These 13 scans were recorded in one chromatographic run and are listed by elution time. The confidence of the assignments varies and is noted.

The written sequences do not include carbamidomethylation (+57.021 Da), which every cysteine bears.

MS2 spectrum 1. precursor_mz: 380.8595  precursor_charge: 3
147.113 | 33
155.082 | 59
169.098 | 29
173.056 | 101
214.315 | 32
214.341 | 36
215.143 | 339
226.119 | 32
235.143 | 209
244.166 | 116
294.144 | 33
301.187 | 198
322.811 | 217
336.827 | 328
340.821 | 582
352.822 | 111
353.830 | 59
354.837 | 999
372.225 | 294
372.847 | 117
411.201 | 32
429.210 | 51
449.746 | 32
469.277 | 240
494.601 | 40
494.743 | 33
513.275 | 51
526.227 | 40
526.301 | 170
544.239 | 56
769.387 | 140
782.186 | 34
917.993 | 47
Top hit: DGAKGDAGPAGPK
Estimated probability: 99%
Molecular formula: C47H77N15O18
Protein: Collagen alpha-1(I) chain (COL1A1, P02452)
Observed mass: 1139.557 Da
Peaks accounted for: 372.225 is y4 | 469.277 is y5 | 235.143 is y5^2 | 301.187 is y3 | 526.301 is y6 | 769.387 is y9 | 244.166 is y2 | 173.056 is b2 | 544.239 is b6 | 429.210 is b5 | 513.275 is y12^2 | 526.227 is b6-H2O | 147.113 is y1 | 226.119 is internal-AGP | 411.201 is b5-H2O

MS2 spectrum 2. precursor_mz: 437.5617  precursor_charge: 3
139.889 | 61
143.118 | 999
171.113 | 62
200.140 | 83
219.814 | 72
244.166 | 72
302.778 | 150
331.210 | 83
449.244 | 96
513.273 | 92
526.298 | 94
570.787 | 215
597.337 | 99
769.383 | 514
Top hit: GLDGAKGDAGPAGPK
Estimated probability: 99%
Molecular formula: C55H91N17O20
Protein: Collagen alpha-1(I) chain (COL1A1, P02452)
Observed mass: 1309.663 Da
Peaks accounted for: 143.118 is a2 | 769.383 is y9 | 570.787 is y13^2 | 597.337 is y7 | 449.244 is y10^2 | 526.298 is y6 | 513.273 is y12^2 | 200.140 is internal-AK | 244.166 is y2 | 171.113 is b2

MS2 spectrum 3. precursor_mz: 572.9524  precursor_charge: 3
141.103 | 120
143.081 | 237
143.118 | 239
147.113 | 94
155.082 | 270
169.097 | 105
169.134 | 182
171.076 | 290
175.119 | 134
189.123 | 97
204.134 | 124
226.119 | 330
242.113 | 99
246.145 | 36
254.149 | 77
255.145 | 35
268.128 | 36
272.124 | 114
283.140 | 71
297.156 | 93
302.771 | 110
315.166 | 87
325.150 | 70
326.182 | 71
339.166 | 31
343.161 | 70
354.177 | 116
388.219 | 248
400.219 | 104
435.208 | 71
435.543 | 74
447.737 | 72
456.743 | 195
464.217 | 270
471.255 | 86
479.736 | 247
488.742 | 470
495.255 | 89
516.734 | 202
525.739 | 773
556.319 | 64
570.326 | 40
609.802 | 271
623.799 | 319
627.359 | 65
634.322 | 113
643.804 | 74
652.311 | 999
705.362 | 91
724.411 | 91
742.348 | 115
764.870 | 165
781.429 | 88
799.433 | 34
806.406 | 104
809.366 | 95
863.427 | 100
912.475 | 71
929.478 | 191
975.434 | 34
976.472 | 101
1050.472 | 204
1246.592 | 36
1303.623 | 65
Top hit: HGNRGETGPSGPVGPAGAV
Estimated probability: 90%
Molecular formula: C71H113N25O25
Protein: Collagen alpha-2(I) chain (COL1A2, P08123)
Observed mass: 1715.835 Da
Peaks accounted for: 652.311 is b14^2 | 525.739 is b11^2 | 226.119 is internal-GPA | 623.799 is b13^2 | 1050.472 is b11 | 516.734 is b11-H2O^2 | 764.870 is b17^2 | 242.113 is internal-GPS | 189.123 is y2 | 809.366 is b8 | 297.156 is internal-PAGA | 495.255 is internal-PSGPVG | 471.255 is y6 | 254.149 is internal-GPV | 643.804 is b14-NH3^2 | 283.140 is internal-GPAG | 343.161 is internal-TGPS | 1303.623 is b14 | 570.326 is y7 | 1246.592 is b13 | 246.145 is y3 | 975.434 is b10-H2O | 339.166 is internal-PSGP

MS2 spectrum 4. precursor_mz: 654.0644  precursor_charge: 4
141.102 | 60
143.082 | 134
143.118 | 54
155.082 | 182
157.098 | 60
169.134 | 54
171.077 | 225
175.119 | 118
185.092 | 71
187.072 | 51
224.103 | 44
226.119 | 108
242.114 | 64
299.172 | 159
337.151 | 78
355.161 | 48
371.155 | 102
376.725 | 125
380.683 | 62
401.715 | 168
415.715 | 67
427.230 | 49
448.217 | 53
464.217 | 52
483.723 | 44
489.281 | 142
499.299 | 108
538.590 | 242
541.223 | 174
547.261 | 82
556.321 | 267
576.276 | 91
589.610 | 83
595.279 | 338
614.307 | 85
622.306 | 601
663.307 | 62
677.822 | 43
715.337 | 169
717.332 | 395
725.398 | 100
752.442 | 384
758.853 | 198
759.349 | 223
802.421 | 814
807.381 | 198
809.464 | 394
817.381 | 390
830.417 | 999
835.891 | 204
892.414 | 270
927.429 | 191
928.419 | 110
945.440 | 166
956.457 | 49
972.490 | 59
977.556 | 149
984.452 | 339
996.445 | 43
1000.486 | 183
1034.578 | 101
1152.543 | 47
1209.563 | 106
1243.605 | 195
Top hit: GERGFP(ox)GLP(ox)GPSGEP(ox)GKQGPSGASGER
Estimated probability: 75%
Observed mass: 2612.228 Da
Peaks accounted for: 830.417 is b8 | 802.421 is a8 | 622.306 is y13^2 | 717.332 is b7 | 817.381 is y9 | 595.279 is y19^3 | 892.414 is y19^2 | 538.590 is y17^3 | 171.077 is internal-P(ox)G | 759.349 is y16^2+i | 835.891 is y18^2 | 758.853 is y16^2 | 807.381 is y17^2 | 1243.605 is y13 | 1000.486 is b10 | 155.082 is internal-GP | 541.223 is internal-P(ox)GPSGE | 715.337 is y15^2 | 945.440 is y10 | 299.172 is internal-P(ox)GK | 143.082 is internal-P(ox)G-CO | 175.119 is y1 | 928.419 is y10-NH3 | 371.155 is internal-PSGE | 576.276 is y6 | 547.261 is b5 | 185.092 is internal-PS | 415.715 is b8^2 | 242.114 is internal-GPS | 380.683 is y8^2 | 663.307 is y7 | 157.098 is internal-PS-CO | 972.490 is a10 | 448.217 is y4 | 464.217 is y10-H2O^2 | 187.072 is b2 | 427.230 is internal-P(ox)GKQ | 355.161 is internal-P(ox)GPS | 224.103 is internal-GPS-H2O | 677.822 is y14-H2O^2

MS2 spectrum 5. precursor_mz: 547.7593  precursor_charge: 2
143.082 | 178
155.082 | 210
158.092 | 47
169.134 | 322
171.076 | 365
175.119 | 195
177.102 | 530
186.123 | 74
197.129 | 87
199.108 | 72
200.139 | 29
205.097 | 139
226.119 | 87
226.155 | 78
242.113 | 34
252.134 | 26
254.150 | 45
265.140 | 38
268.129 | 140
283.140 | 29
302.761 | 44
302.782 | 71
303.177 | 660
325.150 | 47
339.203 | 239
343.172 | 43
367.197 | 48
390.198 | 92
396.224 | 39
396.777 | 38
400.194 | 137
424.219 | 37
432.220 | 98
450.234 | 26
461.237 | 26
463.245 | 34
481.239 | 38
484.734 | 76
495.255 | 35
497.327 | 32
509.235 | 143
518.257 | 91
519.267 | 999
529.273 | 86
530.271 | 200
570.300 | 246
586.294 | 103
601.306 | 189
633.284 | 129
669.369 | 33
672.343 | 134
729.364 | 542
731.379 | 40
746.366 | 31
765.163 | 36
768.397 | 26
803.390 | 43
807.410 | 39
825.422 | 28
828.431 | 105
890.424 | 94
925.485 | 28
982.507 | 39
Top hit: GFSGLDGAKGDA
Estimated probability: 90%
Molecular formula: C46H71N13O18
Protein: Collagen alpha-1(I) chain (COL1A1, P02452)
Observed mass: 1093.504 Da
Peaks accounted for: 177.102 is a2 | 205.097 is b2 | 633.284 is y7 | 390.198 is y4 | 518.257 is y6 | 803.390 is y9 | 746.366 is y8 | 461.237 is y5

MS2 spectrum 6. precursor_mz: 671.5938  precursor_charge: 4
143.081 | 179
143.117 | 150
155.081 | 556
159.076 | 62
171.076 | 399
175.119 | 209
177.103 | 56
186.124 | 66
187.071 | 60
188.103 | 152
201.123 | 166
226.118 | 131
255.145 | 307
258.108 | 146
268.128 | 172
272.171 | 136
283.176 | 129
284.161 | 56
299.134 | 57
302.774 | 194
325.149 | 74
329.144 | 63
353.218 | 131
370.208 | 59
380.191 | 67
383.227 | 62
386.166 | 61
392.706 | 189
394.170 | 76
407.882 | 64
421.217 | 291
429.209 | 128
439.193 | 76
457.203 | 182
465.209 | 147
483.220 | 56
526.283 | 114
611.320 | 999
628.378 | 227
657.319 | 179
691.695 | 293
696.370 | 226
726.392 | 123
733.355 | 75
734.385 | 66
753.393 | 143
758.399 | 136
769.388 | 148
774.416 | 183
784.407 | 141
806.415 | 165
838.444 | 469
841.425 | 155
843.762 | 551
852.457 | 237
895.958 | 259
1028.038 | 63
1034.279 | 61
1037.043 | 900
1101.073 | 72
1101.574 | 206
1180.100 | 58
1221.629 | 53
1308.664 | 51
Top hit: GPP(ox)GSAGAPGKDGLNGLP(ox)GPIGP(ox)P(ox)GP(ox)RGR
Estimated probability: 65%
Observed mass: 2682.346 Da
Peaks accounted for: 611.320 is y12^2 | 1037.043 is y21^2 | 155.081 is b2 | 843.762 is y27^3 | 838.444 is y17^2 | 171.076 is internal-P(ox)G | 691.695 is y21^3 | 421.217 is y8^2 | 895.958 is y18^2 | 696.370 is y14^2 | 175.119 is y1 | 392.706 is y7^2 | 457.203 is internal-P(ox)GSAGA | 143.081 is internal-P(ox)G-CO | 268.128 is b3 | 841.425 is y8 | 465.209 is b6-H2O | 258.108 is internal-P(ox)GS | 753.393 is y15^2 | 784.407 is y7 | 226.118 is internal-GAP | 283.176 is internal-PGK | 526.283 is y10^2 | 394.170 is b5-H2O | 325.149 is b4 | 1101.073 is y23^2 | 186.124 is internal-GK | 734.385 is y23^3 | 407.882 is y12^3 | 1028.038 is y21-H2O^2 | 329.144 is internal-P(ox)GSA | 159.076 is internal-SA | 386.166 is internal-P(ox)GSAG | 1180.100 is y25^2 | 483.220 is b6 | 284.161 is internal-GLP(ox) | 1221.629 is y12

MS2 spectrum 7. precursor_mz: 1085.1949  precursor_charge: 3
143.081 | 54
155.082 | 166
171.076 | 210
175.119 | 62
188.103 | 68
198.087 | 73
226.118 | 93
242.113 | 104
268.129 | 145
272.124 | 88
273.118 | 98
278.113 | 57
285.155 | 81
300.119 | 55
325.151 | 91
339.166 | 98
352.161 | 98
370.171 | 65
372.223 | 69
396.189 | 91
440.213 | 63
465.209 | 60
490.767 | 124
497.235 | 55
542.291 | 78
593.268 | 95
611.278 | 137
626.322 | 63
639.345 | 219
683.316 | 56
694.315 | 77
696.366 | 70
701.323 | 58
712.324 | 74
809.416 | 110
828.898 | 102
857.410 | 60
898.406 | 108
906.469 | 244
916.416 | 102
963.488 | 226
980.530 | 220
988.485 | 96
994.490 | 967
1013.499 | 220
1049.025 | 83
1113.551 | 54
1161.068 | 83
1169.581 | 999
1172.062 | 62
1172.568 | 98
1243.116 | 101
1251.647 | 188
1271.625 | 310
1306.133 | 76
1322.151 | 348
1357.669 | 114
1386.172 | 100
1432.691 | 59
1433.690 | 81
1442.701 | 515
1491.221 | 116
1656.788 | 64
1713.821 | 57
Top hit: GSAGPP(ox)GATGFP(ox)GAAGRVGPP(ox)GPSGNAGPP(ox)GPP(ox)GPAGK
Estimated probability: 65%
Observed mass: 3252.563 Da
Peaks accounted for: 1169.581 is y27^2 | 1442.701 is y33^2 | 1322.151 is y30^2 | 1271.625 is y29^2 | 906.469 is y10 | 963.488 is y11 | 1013.499 is y23^2 | 639.345 is y7 | 171.076 is internal-P(ox)G | 155.082 is internal-GP | 268.129 is internal-GPP(ox) | 611.278 is b8 | 1491.221 is y34^2 | 1357.669 is y31^2 | 809.416 is y9 | 898.406 is b11-H2O | 242.113 is internal-P(ox)GA | 916.416 is b11 | 828.898 is y19^2 | 1243.116 is y28^2 | 1386.172 is y32^2 | 352.161 is b5-H2O | 339.166 is internal-AGPP(ox) | 273.118 is b4 | 593.268 is b8-H2O | 226.118 is internal-AGP | 396.189 is internal-P(ox)GPAG | 325.151 is internal-GPP(ox)G | 1049.025 is y24^2 | 1161.068 is y27-NH3^2 | 1433.690 is y33-H2O^2 | 542.291 is y6 | 694.315 is b9-H2O | 712.324 is b9 | 198.087 is b3-H2O | 696.366 is y8 | 372.223 is y4 | 188.103 is a3 | 370.171 is b5 | 1656.788 is y19 | 440.213 is internal-PP(ox)GAT | 465.209 is b6-H2O | 857.410 is y20^2 | 1713.821 is y20 | 497.235 is internal-PP(ox)GATG | 143.081 is internal-AA

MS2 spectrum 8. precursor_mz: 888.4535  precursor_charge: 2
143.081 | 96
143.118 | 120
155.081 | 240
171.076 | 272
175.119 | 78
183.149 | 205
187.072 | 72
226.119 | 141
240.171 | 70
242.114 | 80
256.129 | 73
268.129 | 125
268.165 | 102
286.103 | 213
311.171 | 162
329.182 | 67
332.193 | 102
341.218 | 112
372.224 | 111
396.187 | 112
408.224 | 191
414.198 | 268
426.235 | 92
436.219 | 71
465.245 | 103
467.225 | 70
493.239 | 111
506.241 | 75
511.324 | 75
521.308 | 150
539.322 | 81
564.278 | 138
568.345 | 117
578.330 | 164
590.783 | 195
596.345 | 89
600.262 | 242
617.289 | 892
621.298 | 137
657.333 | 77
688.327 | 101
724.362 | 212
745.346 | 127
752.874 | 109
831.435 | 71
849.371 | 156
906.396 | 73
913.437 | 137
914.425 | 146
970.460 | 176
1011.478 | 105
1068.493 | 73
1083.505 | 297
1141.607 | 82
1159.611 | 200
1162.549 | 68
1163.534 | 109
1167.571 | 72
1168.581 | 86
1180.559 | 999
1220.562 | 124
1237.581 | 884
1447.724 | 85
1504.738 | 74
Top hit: GLTGPIGPPGPAGANGEKGE
Estimated probability: 90%
Molecular formula: C76H122N22O27
Protein: Collagen alpha-1(II) chain (COL2A1, P02458)
Observed mass: 1774.892 Da
Peaks accounted for: 1180.559 is y13 | 1237.581 is y14 | 1083.505 is y12 | 155.081 is internal-GP | 724.362 is y16^2 | 590.783 is y13^2 | 408.224 is b5-H2O | 578.330 is b7-H2O | 311.171 is b4-H2O | 521.308 is b6-H2O | 226.119 is internal-GPA | 1220.562 is y14-NH3 | 143.118 is a2 | 568.345 is a7 | 752.874 is y17^2 | 1163.534 is y13-NH3 | 268.165 is internal-GPI | 426.235 is b5 | 596.345 is b7 | 1447.724 is y16 | 539.322 is b6 | 511.324 is a6 | 1504.738 is y17 | 256.129 is internal-TGP | 187.072 is y2-H2O | 1162.549 is y13-H2O | 329.182 is b4

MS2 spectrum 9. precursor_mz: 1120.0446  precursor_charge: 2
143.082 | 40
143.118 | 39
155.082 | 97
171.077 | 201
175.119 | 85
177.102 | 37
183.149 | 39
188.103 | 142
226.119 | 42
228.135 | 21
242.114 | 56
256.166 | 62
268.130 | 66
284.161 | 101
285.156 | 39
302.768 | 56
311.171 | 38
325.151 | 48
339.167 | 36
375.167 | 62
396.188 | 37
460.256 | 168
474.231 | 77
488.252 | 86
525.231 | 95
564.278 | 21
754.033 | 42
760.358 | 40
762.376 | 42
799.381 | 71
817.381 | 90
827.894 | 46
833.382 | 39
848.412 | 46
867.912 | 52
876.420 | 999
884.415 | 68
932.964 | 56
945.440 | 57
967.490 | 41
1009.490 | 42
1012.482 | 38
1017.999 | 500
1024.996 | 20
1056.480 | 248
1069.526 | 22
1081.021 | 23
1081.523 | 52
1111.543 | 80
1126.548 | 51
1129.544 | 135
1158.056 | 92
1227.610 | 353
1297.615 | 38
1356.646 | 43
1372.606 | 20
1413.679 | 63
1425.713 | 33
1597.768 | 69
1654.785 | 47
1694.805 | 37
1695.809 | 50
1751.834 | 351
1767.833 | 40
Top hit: GFP(ox)GLPGPSGEPGKQGPSGASGER
Estimated probability: 75%
Observed mass: 2238.075 Da
Peaks accounted for: 876.420 is y19^2 | 1017.999 is y22^2 | 1227.610 is y13 | 1751.834 is y19 | 171.077 is internal-P(ox)G | 460.256 is a5 | 284.161 is internal-P(ox)GL | 155.082 is internal-PG | 525.231 is internal-PGPSGE | 817.381 is y9 | 488.252 is b5 | 175.119 is y1 | 799.381 is y17^2 | 1597.768 is y17 | 1413.679 is y15 | 375.167 is b4 | 945.440 is y10 | 932.964 is y20^2 | 242.114 is internal-GPS | 867.912 is y19-NH3^2 | 1654.785 is y18 | 827.894 is y18^2 | 1356.646 is y14 | 1009.490 is y22-NH3^2 | 760.358 is y8 | 143.082 is internal-P(ox)G-CO | 1012.482 is b11 | 396.188 is internal-PGPSG | 177.102 is a2 | 339.167 is internal-PGPS

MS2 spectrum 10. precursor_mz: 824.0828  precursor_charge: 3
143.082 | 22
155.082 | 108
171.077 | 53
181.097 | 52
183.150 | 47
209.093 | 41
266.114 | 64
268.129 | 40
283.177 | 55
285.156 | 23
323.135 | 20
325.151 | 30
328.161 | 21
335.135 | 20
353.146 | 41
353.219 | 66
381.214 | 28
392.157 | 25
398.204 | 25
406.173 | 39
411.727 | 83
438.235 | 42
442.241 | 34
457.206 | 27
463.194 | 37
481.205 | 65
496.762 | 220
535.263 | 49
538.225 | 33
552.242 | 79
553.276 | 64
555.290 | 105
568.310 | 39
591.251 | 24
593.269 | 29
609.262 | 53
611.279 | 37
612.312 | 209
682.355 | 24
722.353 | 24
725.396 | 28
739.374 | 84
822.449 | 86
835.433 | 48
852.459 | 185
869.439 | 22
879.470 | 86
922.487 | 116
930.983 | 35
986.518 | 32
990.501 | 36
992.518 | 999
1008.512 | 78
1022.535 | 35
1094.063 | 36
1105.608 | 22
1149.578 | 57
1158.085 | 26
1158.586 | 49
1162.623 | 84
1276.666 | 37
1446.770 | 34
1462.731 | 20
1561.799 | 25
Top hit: GP(ox)P(ox)GSAGAPGKDGLNGLP(ox)GPIGP(ox)P(ox)GPR
Estimated probability: 45%
Other candidates: GP(ox)P(ox)GSAGAPGKDGLNGLP(ox)GPIGP(ox)PGP(ox)R 5%; GP(ox)P(ox)GSAGAPGKDGLNGLP(ox)GPIGPP(ox)GP(ox)R 5%
These differ only in where the modification sits.
Observed mass: 2469.227 Da
Peaks accounted for (top candidate): 992.518 is y10 | 496.762 is y10^2 | 612.312 is y6 | 922.487 is y19^2 | 155.082 is internal-PG | 555.290 is y5 | 822.449 is y8 | 879.470 is y9 | 1162.623 is y12 | 411.727 is y8^2 | 481.205 is b6-H2O | 266.114 is b3-H2O | 283.177 is internal-PGK | 609.262 is b8-H2O | 171.077 is b2 | 438.235 is internal-P(ox)GPIG | 268.129 is internal-P(ox)GP | 568.310 is internal-PGKDGL | 1276.666 is y13 | 1094.063 is y24^2 | 442.241 is y4 | 1446.770 is y15 | 538.225 is b7-H2O | 986.518 is y21^2 | 381.214 is internal-LP(ox)GP | 725.396 is y7 | 457.206 is internal-P(ox)GSAGA | 398.204 is internal-PGKD | 1561.799 is y16 | 285.156 is internal-GLN | 1105.608 is y11 | 143.082 is a2 | 323.135 is b4-H2O

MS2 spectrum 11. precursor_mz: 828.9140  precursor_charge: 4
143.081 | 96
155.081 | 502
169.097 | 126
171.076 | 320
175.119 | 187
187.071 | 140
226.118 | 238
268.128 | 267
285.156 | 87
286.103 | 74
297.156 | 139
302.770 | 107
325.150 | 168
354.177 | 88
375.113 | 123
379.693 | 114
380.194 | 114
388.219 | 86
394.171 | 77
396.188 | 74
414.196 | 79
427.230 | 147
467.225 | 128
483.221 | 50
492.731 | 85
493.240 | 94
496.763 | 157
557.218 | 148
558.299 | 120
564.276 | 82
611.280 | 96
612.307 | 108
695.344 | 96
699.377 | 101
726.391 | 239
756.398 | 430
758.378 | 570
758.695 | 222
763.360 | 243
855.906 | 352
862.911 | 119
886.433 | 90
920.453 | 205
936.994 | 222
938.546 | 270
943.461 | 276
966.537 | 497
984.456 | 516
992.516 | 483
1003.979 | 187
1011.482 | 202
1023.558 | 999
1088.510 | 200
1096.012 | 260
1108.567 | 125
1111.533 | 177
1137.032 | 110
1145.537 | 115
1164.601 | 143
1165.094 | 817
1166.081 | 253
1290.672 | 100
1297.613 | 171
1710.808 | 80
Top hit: not identified
Observed mass: 3311.627 Da

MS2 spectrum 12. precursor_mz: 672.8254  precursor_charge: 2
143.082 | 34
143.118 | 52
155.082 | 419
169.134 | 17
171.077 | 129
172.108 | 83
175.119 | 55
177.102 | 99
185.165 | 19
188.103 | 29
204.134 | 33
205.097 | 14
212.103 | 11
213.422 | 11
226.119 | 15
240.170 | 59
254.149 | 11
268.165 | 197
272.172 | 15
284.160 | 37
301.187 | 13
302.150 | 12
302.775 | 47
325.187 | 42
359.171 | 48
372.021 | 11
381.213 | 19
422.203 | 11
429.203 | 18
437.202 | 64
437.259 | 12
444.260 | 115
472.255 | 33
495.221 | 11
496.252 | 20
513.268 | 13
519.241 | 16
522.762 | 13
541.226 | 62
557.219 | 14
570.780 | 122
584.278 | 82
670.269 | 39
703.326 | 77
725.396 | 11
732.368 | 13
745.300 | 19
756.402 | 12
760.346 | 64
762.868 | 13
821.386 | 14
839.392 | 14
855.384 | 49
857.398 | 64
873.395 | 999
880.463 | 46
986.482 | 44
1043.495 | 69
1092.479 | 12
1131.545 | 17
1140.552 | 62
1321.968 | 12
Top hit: GFPGLP(ox)GP(ox)SGEP(ox)GK
Estimated probability: 75%
Observed mass: 1343.636 Da
Peaks accounted for: 873.395 is y9 | 155.082 is internal-PG | 268.165 is internal-PGL | 171.077 is internal-P(ox)G | 570.780 is y12^2 | 444.260 is a5 | 177.102 is a2 | 703.326 is y7 | 1043.495 is y11 | 437.202 is y9^2 | 760.346 is y8 | 1140.552 is y12 | 855.384 is y9-H2O | 359.171 is b4 | 986.482 is y10 | 284.160 is internal-GLP(ox) | 143.082 is internal-P(ox)G-CO | 472.255 is b5 | 204.134 is y2 | 381.213 is internal-PGLP(ox) | 557.219 is internal-P(ox)GP(ox)SGE | 205.097 is b2 | 302.150 is b3

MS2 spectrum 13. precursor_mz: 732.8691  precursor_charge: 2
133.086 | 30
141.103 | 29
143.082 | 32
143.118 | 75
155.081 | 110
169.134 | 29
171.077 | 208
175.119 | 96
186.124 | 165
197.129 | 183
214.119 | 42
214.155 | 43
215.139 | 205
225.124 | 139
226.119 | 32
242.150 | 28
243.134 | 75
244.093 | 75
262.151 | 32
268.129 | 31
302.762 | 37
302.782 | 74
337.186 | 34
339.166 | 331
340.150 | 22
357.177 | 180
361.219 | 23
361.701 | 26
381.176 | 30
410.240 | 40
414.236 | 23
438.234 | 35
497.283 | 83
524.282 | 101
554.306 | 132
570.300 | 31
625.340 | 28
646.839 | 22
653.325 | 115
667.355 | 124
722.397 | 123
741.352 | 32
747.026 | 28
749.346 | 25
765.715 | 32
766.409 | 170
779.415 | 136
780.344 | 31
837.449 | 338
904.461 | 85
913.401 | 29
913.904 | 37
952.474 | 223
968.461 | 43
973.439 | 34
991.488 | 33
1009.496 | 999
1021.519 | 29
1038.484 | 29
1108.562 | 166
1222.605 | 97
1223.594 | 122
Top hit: Q(deam)INVGN(deam)ALEYVSR
Estimated probability: 98%
Molecular formula: C63H101N17O23
Protein: Collagen alpha-3(VI) chain (COL6A3, P12111)
Observed mass: 1463.724 Da
Peaks accounted for: 1009.496 is y9 | 837.449 is y7 | 339.166 is b3-H2O | 952.474 is y8 | 215.139 is a2 | 357.177 is b3 | 766.409 is y6 | 1108.562 is y10 | 186.124 is internal-NV-CO | 225.124 is b2-H2O | 653.325 is y5 | 524.282 is y4 | 1222.605 is y11 | 175.119 is y1 | 244.093 is internal-GN(deam)A | 243.134 is b2 | 214.119 is internal-NV | 438.234 is b4-H2O | 991.488 is y9-H2O | 262.151 is y2 | 361.219 is y3 | 340.150 is b3-NH3

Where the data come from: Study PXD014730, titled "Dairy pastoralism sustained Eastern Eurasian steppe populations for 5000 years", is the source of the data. The sample derives from Homo sapiens. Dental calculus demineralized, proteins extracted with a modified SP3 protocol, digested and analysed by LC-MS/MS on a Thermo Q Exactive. The sample: material: dental calculus; extract: demineralized, SP3 protein extraction. The protein sample was treated with trypsin for digestion. Data were collected on Q Exactive.